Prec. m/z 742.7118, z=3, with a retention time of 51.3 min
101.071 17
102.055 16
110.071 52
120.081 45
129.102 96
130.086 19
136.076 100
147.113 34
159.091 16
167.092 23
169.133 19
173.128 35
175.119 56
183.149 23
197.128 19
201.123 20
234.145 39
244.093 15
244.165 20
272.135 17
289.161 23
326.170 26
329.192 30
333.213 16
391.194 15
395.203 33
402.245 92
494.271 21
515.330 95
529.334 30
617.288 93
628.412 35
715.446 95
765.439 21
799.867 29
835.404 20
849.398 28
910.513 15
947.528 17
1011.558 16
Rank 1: SLH[Carbamidomethyl]VLDTFDGHFDGVPVVSK - very low, 35%
Neutral mass: 2225.114 Da
Ion assignments:
110.071  immonium H
120.081  immonium F
129.102  y1-H2O
130.086  y1-NH3
147.113  y1
173.128  a2
201.123  b2
234.145  y2
333.213  y3
395.203  b3
494.271  b4
529.334  y5
799.867  b14^2
849.398  b15^2
947.528  y9

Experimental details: The proteins had been digested by trypsin. Instrument of acquisition: Q Exactive HF-X.